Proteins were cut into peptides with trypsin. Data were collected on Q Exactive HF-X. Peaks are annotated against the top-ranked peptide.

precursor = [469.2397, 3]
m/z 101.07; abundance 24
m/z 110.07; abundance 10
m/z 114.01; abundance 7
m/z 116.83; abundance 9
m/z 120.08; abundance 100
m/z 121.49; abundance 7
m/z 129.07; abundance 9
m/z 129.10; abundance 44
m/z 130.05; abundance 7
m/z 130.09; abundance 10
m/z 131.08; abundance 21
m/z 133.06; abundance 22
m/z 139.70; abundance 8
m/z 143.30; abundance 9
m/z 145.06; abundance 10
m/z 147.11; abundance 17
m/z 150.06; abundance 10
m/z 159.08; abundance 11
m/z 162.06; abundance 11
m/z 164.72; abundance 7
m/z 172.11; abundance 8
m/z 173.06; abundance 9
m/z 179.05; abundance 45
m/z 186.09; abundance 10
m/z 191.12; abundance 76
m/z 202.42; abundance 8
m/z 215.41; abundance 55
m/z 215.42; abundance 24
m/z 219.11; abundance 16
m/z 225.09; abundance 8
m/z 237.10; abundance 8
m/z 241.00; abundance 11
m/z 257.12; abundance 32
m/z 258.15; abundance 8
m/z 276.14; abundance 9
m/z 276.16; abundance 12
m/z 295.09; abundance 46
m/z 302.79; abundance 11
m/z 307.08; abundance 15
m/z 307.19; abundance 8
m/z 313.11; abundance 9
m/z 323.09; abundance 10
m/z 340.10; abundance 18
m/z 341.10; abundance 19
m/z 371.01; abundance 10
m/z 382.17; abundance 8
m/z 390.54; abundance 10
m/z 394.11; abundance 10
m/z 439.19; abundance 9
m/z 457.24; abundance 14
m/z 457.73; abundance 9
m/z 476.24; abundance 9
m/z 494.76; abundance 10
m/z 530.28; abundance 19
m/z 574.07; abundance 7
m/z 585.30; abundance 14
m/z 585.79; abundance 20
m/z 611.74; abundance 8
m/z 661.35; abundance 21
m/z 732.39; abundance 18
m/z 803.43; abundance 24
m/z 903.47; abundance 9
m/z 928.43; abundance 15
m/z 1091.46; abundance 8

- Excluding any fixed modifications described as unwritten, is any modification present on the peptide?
  No modification to report.

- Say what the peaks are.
  147.11 = y(1), 276.16 = y(2), 476.24 = y(4), 661.35 = y(6), 732.39 = y(7), 803.43 = y(8), 494.76 = y(10)^2+, 530.28 = y(11)^2+, 219.11 = b(2), 129.10 = y(1)-H2O, 130.09 = y(1)-NH3, 258.15 = y(2)-H2O, 457.24 = y(9)-H2O^2+, 457.73 = y(9)-NH3^2+, 585.30 = y(12)-H2O^2+, 585.79 = y(12)-NH3^2+, 191.12 = a(2), 257.12 = internal QAG, 101.07 = Imm-Q, 120.08 = Imm-F

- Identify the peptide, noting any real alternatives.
  AFQAGQAAGKAEEK
P(correct): 99%

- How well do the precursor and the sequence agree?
  m/z calculated: 469.2405. Resulting error: -1.8 ppm.